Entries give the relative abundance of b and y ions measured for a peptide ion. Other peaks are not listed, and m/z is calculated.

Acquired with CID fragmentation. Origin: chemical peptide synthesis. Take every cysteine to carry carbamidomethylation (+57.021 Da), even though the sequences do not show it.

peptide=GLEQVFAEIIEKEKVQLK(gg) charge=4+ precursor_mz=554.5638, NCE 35
mass_to_charge: 171.113, y: 6, ann: b2
mass_to_charge: 261.156, y: 4, ann: y1
mass_to_charge: 300.155, y: 4, ann: b3
mass_to_charge: 374.240, y: 2, ann: y2
mass_to_charge: 428.214, y: 3, ann: b4
mass_to_charge: 429.756, y: 2, ann: y6++
mass_to_charge: 447.942, y: 2, ann: y10+++
mass_to_charge: 490.956, y: 8, ann: y11+++
mass_to_charge: 493.803, y: 2, ann: y7++
mass_to_charge: 514.635, y: 27, ann: y12+++
mass_to_charge: 527.282, y: 12, ann: b5
mass_to_charge: 558.325, y: 3, ann: y8++
mass_to_charge: 563.658, y: 100, ann: y13+++
mass_to_charge: 596.680, y: 57, ann: y14+++
mass_to_charge: 601.367, y: 1, ann: y4
mass_to_charge: 639.367, y: 46, ann: y15+++
mass_to_charge: 652.366, y: 1, ann: b17+++
mass_to_charge: 671.409, y: 8, ann: y10++
mass_to_charge: 674.351, y: 2, ann: b6
mass_to_charge: 682.381, y: 69, ann: y16+++
mass_to_charge: 720.075, y: 1, ann: y17+++
mass_to_charge: 735.930, y: 5, ann: y11++
mass_to_charge: 743.893, y: 1, ann: b13++
mass_to_charge: 771.448, y: 8, ann: y12++
mass_to_charge: 844.983, y: 18, ann: y13++
mass_to_charge: 894.517, y: 3, ann: y14++

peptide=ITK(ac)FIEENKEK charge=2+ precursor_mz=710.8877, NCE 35
mass_to_charge: 215.139, y: 1, ann: b2
mass_to_charge: 276.155, y: 7, ann: y2
mass_to_charge: 323.202, y: 1, ann: b5++
mass_to_charge: 324.172, y: 1, ann: y5++
mass_to_charge: 385.245, y: 16, ann: b3
mass_to_charge: 387.723, y: 2, ann: b6++
mass_to_charge: 404.250, y: 6, ann: y3
mass_to_charge: 452.245, y: 4, ann: b7++
mass_to_charge: 518.293, y: 21, ann: y4
mass_to_charge: 518.769, y: 3, ann: y8++
mass_to_charge: 532.313, y: 25, ann: b4
mass_to_charge: 573.314, y: 1, ann: b9++
mass_to_charge: 603.822, y: 100, ann: y9++
mass_to_charge: 637.835, y: 5, ann: b10++
mass_to_charge: 645.397, y: 27, ann: b5
mass_to_charge: 647.336, y: 34, ann: y5
mass_to_charge: 654.346, y: 86, ann: y10++
mass_to_charge: 774.440, y: 7, ann: b6
mass_to_charge: 776.378, y: 54, ann: y6
mass_to_charge: 889.463, y: 56, ann: y7
mass_to_charge: 903.482, y: 6, ann: b7
mass_to_charge: 1017.525, y: 3, ann: b8
mass_to_charge: 1036.531, y: 88, ann: y8
mass_to_charge: 1145.620, y: 8, ann: b9
mass_to_charge: 1206.636, y: 19, ann: y9
mass_to_charge: 1274.663, y: 26, ann: b10

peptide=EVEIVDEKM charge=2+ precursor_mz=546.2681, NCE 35
mass_to_charge: 229.118, y: 6, ann: b2
mass_to_charge: 261.615, y: 1, ann: y4++
mass_to_charge: 278.153, y: 12, ann: y2
mass_to_charge: 358.161, y: 5, ann: b3
mass_to_charge: 367.691, y: 1, ann: y6++
mass_to_charge: 407.196, y: 19, ann: y3
mass_to_charge: 432.213, y: 6, ann: y7++
mass_to_charge: 471.245, y: 14, ann: b4
mass_to_charge: 522.223, y: 100, ann: y4
mass_to_charge: 570.313, y: 7, ann: b5
mass_to_charge: 621.291, y: 99, ann: y5
mass_to_charge: 685.340, y: 5, ann: b6
mass_to_charge: 734.375, y: 23, ann: y6
mass_to_charge: 814.383, y: 6, ann: b7
mass_to_charge: 863.418, y: 22, ann: y7
mass_to_charge: 942.478, y: 11, ann: b8

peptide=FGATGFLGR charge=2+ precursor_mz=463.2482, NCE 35
mass_to_charge: 175.119, y: 9, ann: y1
mass_to_charge: 205.097, y: 51, ann: b2
mass_to_charge: 232.140, y: 18, ann: y2
mass_to_charge: 276.134, y: 31, ann: b3
mass_to_charge: 325.685, y: 2, ann: y6++
mass_to_charge: 345.224, y: 22, ann: y3
mass_to_charge: 361.203, y: 6, ann: y7++
mass_to_charge: 377.182, y: 28, ann: b4
mass_to_charge: 389.714, y: 2, ann: y8++
mass_to_charge: 434.203, y: 10, ann: b5
mass_to_charge: 492.293, y: 30, ann: y4
mass_to_charge: 549.314, y: 100, ann: y5
mass_to_charge: 581.272, y: 8, ann: b6
mass_to_charge: 650.362, y: 77, ann: y6
mass_to_charge: 694.356, y: 5, ann: b7
mass_to_charge: 721.399, y: 35, ann: y7
mass_to_charge: 751.377, y: 1, ann: b8
mass_to_charge: 778.421, y: 19, ann: y8

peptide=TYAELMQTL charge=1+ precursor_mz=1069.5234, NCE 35
mass_to_charge: 361.208, y: 3, ann: y3
mass_to_charge: 465.198, y: 3, ann: b4
mass_to_charge: 492.249, y: 6, ann: y4
mass_to_charge: 578.282, y: 20, ann: b5
mass_to_charge: 605.333, y: 6, ann: y5
mass_to_charge: 709.323, y: 42, ann: b6
mass_to_charge: 734.375, y: 4, ann: y6
mass_to_charge: 805.412, y: 10, ann: y7
mass_to_charge: 837.381, y: 36, ann: b7
mass_to_charge: 938.429, y: 100, ann: b8
mass_to_charge: 968.476, y: 1, ann: y8

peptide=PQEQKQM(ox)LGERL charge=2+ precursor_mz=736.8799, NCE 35
mass_to_charge: 226.119, y: 17, ann: b2
mass_to_charge: 288.203, y: 8, ann: y2
mass_to_charge: 355.161, y: 25, ann: b3
mass_to_charge: 417.246, y: 8, ann: y3
mass_to_charge: 474.267, y: 42, ann: y4
mass_to_charge: 483.220, y: 17, ann: b4
mass_to_charge: 587.351, y: 17, ann: y5
mass_to_charge: 611.315, y: 42, ann: b5
mass_to_charge: 624.324, y: 8, ann: y10++
mass_to_charge: 671.333, y: 100, ann: b11++
mass_to_charge: 688.354, y: 33, ann: y11++
mass_to_charge: 862.445, y: 42, ann: y7
mass_to_charge: 990.540, y: 17, ann: y8
mass_to_charge: 999.493, y: 17, ann: b8
mass_to_charge: 1118.599, y: 33, ann: y9
mass_to_charge: 1185.557, y: 25, ann: b10
mass_to_charge: 1247.641, y: 33, ann: y10

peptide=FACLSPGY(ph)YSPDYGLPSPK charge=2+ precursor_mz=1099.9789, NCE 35
mass_to_charge: 379.143, y: 5, ann: b3
mass_to_charge: 428.250, y: 3, ann: y4
mass_to_charge: 492.228, y: 2, ann: b4
mass_to_charge: 541.334, y: 3, ann: y5
mass_to_charge: 579.260, y: 9, ann: b5
mass_to_charge: 598.356, y: 4, ann: y6
mass_to_charge: 612.301, y: 1, ann: y11++
mass_to_charge: 676.312, y: 1, ann: b6
mass_to_charge: 733.334, y: 1, ann: b7
mass_to_charge: 761.419, y: 9, ann: y7
mass_to_charge: 762.326, y: 3, ann: y13++
mass_to_charge: 810.853, y: 25, ann: y14++
mass_to_charge: 854.369, y: 12, ann: y15++
mass_to_charge: 876.446, y: 3, ann: y8
mass_to_charge: 910.911, y: 2, ann: y16++
mass_to_charge: 973.499, y: 29, ann: y9
mass_to_charge: 976.363, y: 7, ann: b8
mass_to_charge: 990.926, y: 14, ann: y17++
mass_to_charge: 1060.531, y: 20, ann: y10
mass_to_charge: 1139.427, y: 2, ann: b9
mass_to_charge: 1223.594, y: 22, ann: y11
mass_to_charge: 1226.459, y: 9, ann: b10
mass_to_charge: 1466.624, y: 5, ann: y12
mass_to_charge: 1523.645, y: 11, ann: y13
mass_to_charge: 1601.602, y: 1, ann: b13
mass_to_charge: 1620.698, y: 100, ann: y14
mass_to_charge: 1707.730, y: 25, ann: y15
mass_to_charge: 1771.707, y: 6, ann: b15
mass_to_charge: 1820.814, y: 1, ann: y16
mass_to_charge: 1868.760, y: 2, ann: b16

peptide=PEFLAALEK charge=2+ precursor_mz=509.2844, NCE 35
mass_to_charge: 227.103, y: 28, ann: b2
mass_to_charge: 276.155, y: 2, ann: y2
mass_to_charge: 374.171, y: 14, ann: b3
mass_to_charge: 389.239, y: 5, ann: y3
mass_to_charge: 396.237, y: 4, ann: y7++
mass_to_charge: 460.277, y: 10, ann: y4
mass_to_charge: 487.255, y: 11, ann: b4
mass_to_charge: 531.314, y: 22, ann: y5
mass_to_charge: 558.292, y: 4, ann: b5
mass_to_charge: 629.329, y: 6, ann: b6
mass_to_charge: 644.398, y: 25, ann: y6
mass_to_charge: 742.413, y: 3, ann: b7
mass_to_charge: 791.466, y: 100, ann: y7
mass_to_charge: 871.456, y: 4, ann: b8
mass_to_charge: 920.509, y: 19, ann: y8

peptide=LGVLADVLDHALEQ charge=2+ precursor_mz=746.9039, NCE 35
mass_to_charge: 270.181, y: 1, ann: b3
mass_to_charge: 276.119, y: 14, ann: y2
mass_to_charge: 383.265, y: 1, ann: b4
mass_to_charge: 389.203, y: 2, ann: y3
mass_to_charge: 454.302, y: 6, ann: b5
mass_to_charge: 460.240, y: 2, ann: y4
mass_to_charge: 517.287, y: 2, ann: b10++
mass_to_charge: 552.806, y: 7, ann: b11++
mass_to_charge: 569.329, y: 4, ann: b6
mass_to_charge: 597.299, y: 3, ann: y5
mass_to_charge: 609.348, y: 8, ann: b12++
mass_to_charge: 612.317, y: 10, ann: y11++
mass_to_charge: 661.851, y: 4, ann: y12++
mass_to_charge: 668.398, y: 10, ann: b7
mass_to_charge: 673.869, y: 59, ann: b13++
mass_to_charge: 690.362, y: 11, ann: y13++
mass_to_charge: 712.326, y: 10, ann: y6
mass_to_charge: 781.482, y: 5, ann: b8
mass_to_charge: 825.410, y: 6, ann: y7
mass_to_charge: 896.509, y: 2, ann: b9
mass_to_charge: 924.479, y: 4, ann: y8
mass_to_charge: 1033.568, y: 2, ann: b10
mass_to_charge: 1039.505, y: 5, ann: y9
mass_to_charge: 1104.605, y: 10, ann: b11
mass_to_charge: 1110.543, y: 4, ann: y10
mass_to_charge: 1217.689, y: 100, ann: b12
mass_to_charge: 1223.627, y: 2, ann: y11
mass_to_charge: 1346.731, y: 64, ann: b13

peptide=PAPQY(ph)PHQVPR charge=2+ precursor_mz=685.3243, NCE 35
mass_to_charge: 272.172, y: 9, ann: y2
mass_to_charge: 371.240, y: 6, ann: y3
mass_to_charge: 394.208, y: 2, ann: b4
mass_to_charge: 488.724, y: 3, ann: y7++
mass_to_charge: 499.299, y: 3, ann: y4
mass_to_charge: 500.208, y: 4, ann: b8++
mass_to_charge: 549.742, y: 4, ann: b9++
mass_to_charge: 552.753, y: 14, ann: y8++
mass_to_charge: 598.268, y: 10, ann: b10++
mass_to_charge: 601.279, y: 100, ann: y9++
mass_to_charge: 636.358, y: 98, ann: y5
mass_to_charge: 637.238, y: 52, ann: b5
mass_to_charge: 733.410, y: 21, ann: y6
mass_to_charge: 734.291, y: 13, ann: b6
mass_to_charge: 871.350, y: 4, ann: b7
mass_to_charge: 976.440, y: 6, ann: y7
mass_to_charge: 999.408, y: 5, ann: b8
mass_to_charge: 1098.477, y: 7, ann: b9
mass_to_charge: 1195.530, y: 3, ann: b10
mass_to_charge: 1201.551, y: 4, ann: y9

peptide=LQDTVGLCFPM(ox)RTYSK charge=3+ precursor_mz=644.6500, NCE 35
mass_to_charge: 242.150, y: 5, ann: b2
mass_to_charge: 357.177, y: 2, ann: b3
mass_to_charge: 458.225, y: 1, ann: b4
mass_to_charge: 557.293, y: 2, ann: b5
mass_to_charge: 603.276, y: 2, ann: y9++
mass_to_charge: 688.328, y: 23, ann: y11++
mass_to_charge: 737.863, y: 8, ann: y12++
mass_to_charge: 788.387, y: 13, ann: y13++
mass_to_charge: 845.900, y: 100, ann: y14++
mass_to_charge: 909.929, y: 6, ann: y15++